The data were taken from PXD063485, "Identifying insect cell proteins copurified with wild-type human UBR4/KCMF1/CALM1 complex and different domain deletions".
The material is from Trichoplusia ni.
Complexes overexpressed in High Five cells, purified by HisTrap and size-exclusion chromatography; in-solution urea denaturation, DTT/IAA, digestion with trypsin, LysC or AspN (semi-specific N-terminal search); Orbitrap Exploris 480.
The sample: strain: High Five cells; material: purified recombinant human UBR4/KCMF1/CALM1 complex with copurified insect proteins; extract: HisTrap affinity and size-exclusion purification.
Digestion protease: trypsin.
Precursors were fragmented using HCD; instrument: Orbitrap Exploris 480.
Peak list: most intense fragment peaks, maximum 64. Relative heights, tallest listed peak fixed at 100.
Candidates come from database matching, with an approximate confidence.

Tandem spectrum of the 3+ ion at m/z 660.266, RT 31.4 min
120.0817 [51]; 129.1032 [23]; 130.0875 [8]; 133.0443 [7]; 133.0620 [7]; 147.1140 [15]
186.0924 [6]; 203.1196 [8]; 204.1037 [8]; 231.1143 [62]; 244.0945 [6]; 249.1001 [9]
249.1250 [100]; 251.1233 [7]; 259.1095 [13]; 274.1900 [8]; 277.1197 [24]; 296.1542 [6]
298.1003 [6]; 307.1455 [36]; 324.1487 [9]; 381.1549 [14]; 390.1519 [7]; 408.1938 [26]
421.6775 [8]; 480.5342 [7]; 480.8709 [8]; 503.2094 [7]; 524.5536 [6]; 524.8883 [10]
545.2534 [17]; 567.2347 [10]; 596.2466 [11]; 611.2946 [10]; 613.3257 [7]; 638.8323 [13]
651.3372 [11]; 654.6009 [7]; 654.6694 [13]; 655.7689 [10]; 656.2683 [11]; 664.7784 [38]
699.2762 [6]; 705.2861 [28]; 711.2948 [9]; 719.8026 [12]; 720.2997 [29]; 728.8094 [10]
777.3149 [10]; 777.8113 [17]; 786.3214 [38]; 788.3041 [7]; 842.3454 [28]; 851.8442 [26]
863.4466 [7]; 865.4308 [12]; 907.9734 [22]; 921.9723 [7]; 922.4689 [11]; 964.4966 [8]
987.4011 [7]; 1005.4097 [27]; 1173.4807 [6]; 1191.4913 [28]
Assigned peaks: [(147.1140, "y1"), (307.1455, "y2"), (408.1938, "y3"), (545.2534, "y4"), (705.2861, "y5"), (842.3454, "y6"), (421.6775, "y6^2"), (1005.4097, "y7"), (503.2094, "y7^2"), (1191.4913, "y8"), (596.2466, "y8^2"), (664.7784, "y9^2"), (728.8094, "y10^2"), (786.3214, "y11^2"), (524.5536, "y11^3"), (851.8442, "y12^2"), (277.1197, "b2"), (788.3041, "b6"), (129.1032, "y1-H2O"), (130.0875, "y1-NH3"), (987.4011, "y7-H2O"), (1173.4807, "y8-H2O"), (655.7689, "y9-H2O^2"), (656.2683, "y9-NH3^2"), (719.8026, "y10-H2O^2"), (720.2997, "y10-NH3^2"), (777.3149, "y11-H2O^2"), (777.8113, "y11-NH3^2"), (259.1095, "b2-H2O"), (390.1519, "b3-H2O"), (249.1250, "a2"), (244.0945, "int(N(deam)Q)"), (296.1542, "int(HW-CO)"), (298.1003, "int(HC(cam))"), (324.1487, "int(HW)"), (381.1549, "int(N(deam)QH)"), (567.2347, "int(N(deam)QHW)"), (120.0817, "Imm-F"), (133.0443, "Imm-C(cam)"), (524.8883, "y11^3 13C")]
Proposed sequence: EFMN(deam)QHWYHC(cam)HTC(cam)K [0.95]
Mods: deamidation on N4, carbamidomethylation on C10 and carbamidomethylation on C13
Protein: Protein purity of essence (LOC113494523, A0A7E5VK81)
Position in protein: 1750-1763
Order not fixed by the main ion series: E1-F2